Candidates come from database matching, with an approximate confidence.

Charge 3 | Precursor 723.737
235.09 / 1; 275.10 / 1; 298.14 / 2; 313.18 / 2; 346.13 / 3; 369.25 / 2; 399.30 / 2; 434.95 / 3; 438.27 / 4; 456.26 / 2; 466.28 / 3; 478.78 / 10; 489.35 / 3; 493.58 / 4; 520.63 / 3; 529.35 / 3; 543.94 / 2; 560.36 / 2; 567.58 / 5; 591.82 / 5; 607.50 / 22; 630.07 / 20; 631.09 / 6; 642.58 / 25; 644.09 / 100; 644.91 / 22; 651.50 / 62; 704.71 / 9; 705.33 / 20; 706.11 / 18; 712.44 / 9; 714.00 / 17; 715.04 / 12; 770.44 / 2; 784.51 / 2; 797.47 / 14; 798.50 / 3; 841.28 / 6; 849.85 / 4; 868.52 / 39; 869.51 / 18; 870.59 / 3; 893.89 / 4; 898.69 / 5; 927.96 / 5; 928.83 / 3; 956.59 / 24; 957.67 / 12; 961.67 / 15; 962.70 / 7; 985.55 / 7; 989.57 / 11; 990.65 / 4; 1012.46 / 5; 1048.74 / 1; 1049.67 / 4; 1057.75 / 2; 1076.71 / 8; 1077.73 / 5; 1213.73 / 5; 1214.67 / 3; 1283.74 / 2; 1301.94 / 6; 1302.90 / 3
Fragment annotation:
399.30	b3
434.95	b8++
478.78	y9++
489.35	y4
529.35	y10++
560.36	y5
607.50	b11++
642.58	y12-H2O++
651.50	y12++
712.44	b13++
797.47	b7
798.50	b7 isotope
868.52	b8
869.51	b8 isotope
956.59	y9
957.67	y9 isotope
1057.75	y10
1213.73	b11
1214.67	b11 isotope
Proposed peptides:
* RLEVEGLAPFTPIDAATLQK	99%
Mods: none | Calculated mass: 2168.1841 Da | Cleavages seen: 8 of 19

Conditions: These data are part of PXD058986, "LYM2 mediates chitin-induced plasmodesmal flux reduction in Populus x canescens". The origin of the sample is Populus tremula x Populus alba. The digest was prepared with trypsin. The instrument was LTQ Orbitrap Velos. Expect fragment mass errors of up to 0.5 m/z.